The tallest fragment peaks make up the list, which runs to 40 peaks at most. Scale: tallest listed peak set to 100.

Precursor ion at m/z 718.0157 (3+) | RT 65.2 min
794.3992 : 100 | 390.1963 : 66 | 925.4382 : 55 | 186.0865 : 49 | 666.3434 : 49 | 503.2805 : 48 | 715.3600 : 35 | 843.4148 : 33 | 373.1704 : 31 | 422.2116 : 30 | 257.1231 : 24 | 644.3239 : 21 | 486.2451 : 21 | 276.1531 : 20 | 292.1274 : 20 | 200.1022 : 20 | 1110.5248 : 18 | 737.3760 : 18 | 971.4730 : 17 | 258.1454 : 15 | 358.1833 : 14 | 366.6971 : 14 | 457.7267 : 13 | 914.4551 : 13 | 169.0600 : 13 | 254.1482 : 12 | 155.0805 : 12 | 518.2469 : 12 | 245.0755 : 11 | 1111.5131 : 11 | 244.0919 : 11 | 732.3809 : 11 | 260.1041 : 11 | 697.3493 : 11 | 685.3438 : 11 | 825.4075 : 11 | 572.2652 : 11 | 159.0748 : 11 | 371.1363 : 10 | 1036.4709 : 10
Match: GTLKDEAQAGAGQMGAYLNEK, 0.99
Modifications: none
Chemical formula: C90H146N26O33S
Calculated mass: 2151.0266 Da
Error: -0.6 ppm
Explained intensity: 90%
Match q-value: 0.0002
Neutral mass: 2151.025 Da
Peaks accounted for: 159.0748 -> b2 | 186.0865 -> internal GQ | 200.1022 -> internal AQ | 244.0919 -> internal NE | 245.0755 -> internal DE | 254.1482 -> b3-H2O | 257.1231 -> internal QAG | 258.1454 -> b5++ | 260.1041 -> internal QM | 276.1531 -> y2 | 292.1274 -> internal GAY | 358.1833 -> b7++ | 373.1704 -> y3-NH3 | 390.1963 -> y3 | 422.2116 -> b8++ | 457.7267 -> b9++ | 486.2451 -> b10++ | 503.2805 -> y4 | 518.2469 -> y9-H2O++ | 644.3239 -> b6 | 666.3434 -> y5 | 697.3493 -> b7-H2O | 715.3600 -> b7 | 737.3760 -> y6 | 794.3992 -> y7 | 825.4075 -> b8-H2O | 843.4148 -> b8 | 914.4551 -> b9 | 925.4382 -> y8 | 971.4730 -> b10 | 1036.4709 -> y9-NH3 | 1110.5248 -> y10

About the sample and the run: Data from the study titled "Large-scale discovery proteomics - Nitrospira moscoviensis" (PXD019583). The sample was prepared from Nitrospira moscoviensis. The proteins had been digested by trypsin. MS/MS acquired on Q Exactive.